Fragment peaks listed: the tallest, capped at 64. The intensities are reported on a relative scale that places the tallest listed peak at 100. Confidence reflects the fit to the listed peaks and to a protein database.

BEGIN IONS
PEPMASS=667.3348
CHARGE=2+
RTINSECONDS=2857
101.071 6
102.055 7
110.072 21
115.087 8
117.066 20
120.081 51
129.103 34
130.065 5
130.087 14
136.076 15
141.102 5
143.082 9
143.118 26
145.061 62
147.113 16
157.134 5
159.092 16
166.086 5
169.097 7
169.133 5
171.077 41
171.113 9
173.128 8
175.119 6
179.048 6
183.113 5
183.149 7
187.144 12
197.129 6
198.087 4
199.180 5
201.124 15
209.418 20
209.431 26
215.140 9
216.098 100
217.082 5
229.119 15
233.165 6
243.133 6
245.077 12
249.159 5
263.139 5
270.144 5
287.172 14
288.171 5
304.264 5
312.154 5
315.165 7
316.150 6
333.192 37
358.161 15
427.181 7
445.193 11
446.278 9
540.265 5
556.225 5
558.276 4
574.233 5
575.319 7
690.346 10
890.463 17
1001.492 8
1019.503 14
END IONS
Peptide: SGAVESLDELWK
How sure: firm, 99%
Could also be: none
Calculated mass: 1332.6561 Da; Matched intensity: 48%; Backbone bonds with an ion: 9 of 11; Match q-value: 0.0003; Precursor neutral mass: 1332.655 Da
Annotation: 102.055: immonium E, 117.066: a2, 129.103: y1-H2O, 130.087: y1-NH3, 145.061: b2, 147.113: y1, 159.092: immonium W, 198.087: b3-H2O, 216.098: b3, 287.172: a4, 315.165: b4, 316.150: internal VES, 333.192: y2, 358.161: internal LDE, 445.193: internal ESLD, 446.278: y3, 575.319: y4, 690.346: y5, 890.463: y7, 1019.503: y8

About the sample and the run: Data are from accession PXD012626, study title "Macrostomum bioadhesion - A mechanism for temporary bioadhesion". The biological source of the sample is Macrostomum lignano. Sample details: strain: DV1. For digestion, trypsin was used. Tandem mass spectra were obtained on Q Exactive by means of HCD fragmentation.